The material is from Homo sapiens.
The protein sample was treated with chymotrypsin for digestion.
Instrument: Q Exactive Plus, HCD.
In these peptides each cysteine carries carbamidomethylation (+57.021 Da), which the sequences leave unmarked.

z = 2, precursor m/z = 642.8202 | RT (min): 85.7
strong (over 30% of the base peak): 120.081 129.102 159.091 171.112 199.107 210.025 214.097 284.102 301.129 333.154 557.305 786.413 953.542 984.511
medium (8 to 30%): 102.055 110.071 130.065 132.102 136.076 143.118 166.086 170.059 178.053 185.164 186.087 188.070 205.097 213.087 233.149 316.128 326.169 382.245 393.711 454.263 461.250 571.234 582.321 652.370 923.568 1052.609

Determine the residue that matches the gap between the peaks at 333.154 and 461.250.
A residue mass of 128.095, that of lysine (K), matches the observed gap of 128.096.

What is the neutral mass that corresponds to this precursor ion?
Mass (neutral) 1283.626 Da, computed as (m/z − 1.00728) × 2.

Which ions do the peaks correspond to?
mz,ion
205.097,y1+ +W
333.154,y2+ +Q
461.250,y3+ +K
786.413,y6+ +PDI
393.711,y6++
984.511,y8+ +PT
301.129,b2+ +WN
316.128,y2-NH3+
557.305,y4-NH3+
284.102,b2-NH3+
171.112,PT-CO internal
199.107,PT internal
213.087,PD internal
326.169,PDI internal
454.263,PDIK internal
582.321,PDIKQ internal
652.370,PTPDIK internal
159.091,W immonium

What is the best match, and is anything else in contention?
WNPTPDIKQW (high, 99%)